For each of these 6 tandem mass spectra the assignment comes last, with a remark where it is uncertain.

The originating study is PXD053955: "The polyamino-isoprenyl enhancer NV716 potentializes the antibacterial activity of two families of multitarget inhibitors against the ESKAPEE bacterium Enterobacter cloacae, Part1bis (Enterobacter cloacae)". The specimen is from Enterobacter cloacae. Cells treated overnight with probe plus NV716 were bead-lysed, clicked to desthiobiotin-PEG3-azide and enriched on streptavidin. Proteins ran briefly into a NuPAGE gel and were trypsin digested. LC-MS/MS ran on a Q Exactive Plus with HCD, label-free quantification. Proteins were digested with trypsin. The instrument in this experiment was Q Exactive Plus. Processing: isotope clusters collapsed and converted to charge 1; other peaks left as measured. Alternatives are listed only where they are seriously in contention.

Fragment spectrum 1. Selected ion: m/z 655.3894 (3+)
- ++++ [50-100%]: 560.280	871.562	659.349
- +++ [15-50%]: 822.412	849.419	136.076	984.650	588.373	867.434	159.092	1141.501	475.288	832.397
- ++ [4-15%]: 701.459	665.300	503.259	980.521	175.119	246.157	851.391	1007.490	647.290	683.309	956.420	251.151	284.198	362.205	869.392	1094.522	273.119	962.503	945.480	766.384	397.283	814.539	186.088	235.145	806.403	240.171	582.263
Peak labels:
* 251.151 = b2
* 284.198 = int. LIG
* 362.205 = y3
* 397.283 = int. LIGL
* 475.288 = y4
* 588.373 = y5
* 701.459 = y6
* 766.384 = b7
* 814.539 = y7
* 849.419 = b8-H2O
* 867.434 = b8
* 871.562 = y8
* 962.503 = b9-H2O
* 980.521 = b9
* 984.650 = y9
ID: LHTGEGK(+43.01)TLIGLLLLQSK (strong, 90%)

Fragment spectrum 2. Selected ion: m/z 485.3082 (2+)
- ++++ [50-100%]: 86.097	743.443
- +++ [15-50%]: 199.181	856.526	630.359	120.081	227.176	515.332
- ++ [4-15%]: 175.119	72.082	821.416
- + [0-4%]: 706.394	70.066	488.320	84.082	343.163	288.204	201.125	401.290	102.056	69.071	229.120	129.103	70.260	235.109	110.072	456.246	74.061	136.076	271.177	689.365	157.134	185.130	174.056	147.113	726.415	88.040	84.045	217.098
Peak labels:
* 86.097 = L/I immonium
* 88.040 = D immonium
* 175.119 = y1
* 199.181 = a2
* 201.125 = int. LD-CO
* 227.176 = b2
* 229.120 = int. LD
* 271.177 = y2-NH3
* 288.204 = y2
* 343.163 = int. LDN
* 401.290 = y3
* 456.246 = int. LLDN
* 515.332 = y4
* 630.359 = y5
* 726.415 = y6-NH3
* 743.443 = y6
* 856.526 = y7
ID: ILLDNILR (very strong, 99%)

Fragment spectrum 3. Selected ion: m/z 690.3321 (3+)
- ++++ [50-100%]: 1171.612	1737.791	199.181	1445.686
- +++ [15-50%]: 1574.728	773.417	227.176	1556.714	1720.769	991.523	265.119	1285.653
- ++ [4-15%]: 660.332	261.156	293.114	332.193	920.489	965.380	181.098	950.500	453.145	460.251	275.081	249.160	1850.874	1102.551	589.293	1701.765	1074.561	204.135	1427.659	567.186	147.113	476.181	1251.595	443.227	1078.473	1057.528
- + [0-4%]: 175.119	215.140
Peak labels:
* 147.113 = y1
* 199.181 = a2
* 204.135 = y2
* 227.176 = b2
* 261.156 = y3
* 265.119 = int. YE-CO
* 275.081 = int. C(+57.02)N
* 293.114 = int. YE
* 332.193 = y4
* 443.227 = y5-NH3
* 453.145 = int. YEC(+57.02)
* 460.251 = y5
* 567.186 = int. YEC(+57.02)N
* 589.293 = y6
* 660.332 = y7
* 773.417 = y8
* 920.489 = y9
* 991.523 = y10
* 1078.473 = b8
* 1720.769 = b14-NH3
* 1737.791 = b14
ID: LLYEC(+57.02)NPM(+57.02)AFLAEQAGGK (weak, 40%) / LLYE(+57.02)C(+57.02)NPMAFLAEQAGGK (very weak, 30%)

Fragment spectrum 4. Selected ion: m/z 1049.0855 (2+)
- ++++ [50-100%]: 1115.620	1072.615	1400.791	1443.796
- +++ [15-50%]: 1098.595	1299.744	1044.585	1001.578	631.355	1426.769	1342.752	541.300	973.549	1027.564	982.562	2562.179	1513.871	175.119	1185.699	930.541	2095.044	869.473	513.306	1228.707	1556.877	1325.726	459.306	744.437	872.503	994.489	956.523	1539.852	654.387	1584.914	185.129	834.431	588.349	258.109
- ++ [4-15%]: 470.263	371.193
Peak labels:
* 175.119 = y1
* 185.129 = b2
* 258.109 = int. GEA
* 371.193 = int. GEAL
* 459.306 = y3
* 470.263 = b5
* 513.306 = a6
* 541.300 = b6
* 631.355 = y5
* 654.387 = b7
* 744.437 = y6
* 869.473 = b9
* 872.503 = y7
* 956.523 = y8-NH3
* 973.549 = y8
* 982.562 = b10
* 1027.564 = y9-NH3
* 1044.585 = y9
* 1098.595 = y10-NH3
* 1115.620 = y10
* 1228.707 = y11
* 1325.726 = y12-NH3
* 1342.752 = y12
* 1426.769 = y13-NH3
* 1443.796 = y13
* 1539.852 = y14-NH3
* 1556.877 = y14
ID: LAVGEALTNIAATQIGDIK(+43.01)R (strong, 85%)

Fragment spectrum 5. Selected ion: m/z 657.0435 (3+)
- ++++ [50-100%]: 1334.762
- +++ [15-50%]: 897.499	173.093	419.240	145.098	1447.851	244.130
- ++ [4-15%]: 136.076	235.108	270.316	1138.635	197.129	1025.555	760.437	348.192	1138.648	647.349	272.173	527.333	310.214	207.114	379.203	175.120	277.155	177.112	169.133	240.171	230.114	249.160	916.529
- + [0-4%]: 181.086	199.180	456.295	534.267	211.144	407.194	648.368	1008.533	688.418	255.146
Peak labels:
* 136.076 = Y immonium
* 145.098 = a2
* 169.133 = int. PV-CO
* 173.093 = b2
* 175.120 = y1
* 197.129 = int. PV
* 207.114 = int. AY-CO
* 211.144 = int. LP
* 235.108 = int. AY
* 244.130 = b3
* 249.160 = int. YL-CO
* 255.146 = y2-NH3
* 272.173 = y2
* 277.155 = int. YL
* 310.214 = int. LPV
* 348.192 = int. AYL
* 407.194 = b4
* 419.240 = y3
* 534.267 = y4
* 647.349 = y5
* 688.418 = int. PVLQHL
* 760.437 = y6
* 897.499 = y7
* 1008.533 = y8-NH3
* 1025.555 = y8
* 1138.635 = y9
* 1334.762 = y11
* 1447.851 = y12
ID: TAAYLLPVLQHLLDFPR at M+2 (very strong, 99%)

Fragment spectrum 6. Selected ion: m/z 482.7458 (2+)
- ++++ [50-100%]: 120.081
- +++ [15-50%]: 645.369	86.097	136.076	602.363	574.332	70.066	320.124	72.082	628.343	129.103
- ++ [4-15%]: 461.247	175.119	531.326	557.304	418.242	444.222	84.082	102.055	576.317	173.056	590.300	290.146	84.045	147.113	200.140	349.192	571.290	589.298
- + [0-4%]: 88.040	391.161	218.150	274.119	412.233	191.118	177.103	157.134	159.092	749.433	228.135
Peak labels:
* 86.097 = L/I immonium
* 88.040 = a1
* 120.081 = F immonium
* 173.056 = b2
* 175.119 = y1
* 290.146 = y2
* 320.124 = b3
* 391.161 = b4
* 444.222 = y3-NH3
* 461.247 = y3
* 557.304 = y4-NH3
* 574.332 = y4
* 628.343 = y5-NH3
* 645.369 = y5
ID: DGFALK(+43.01)DR (strong, 90%)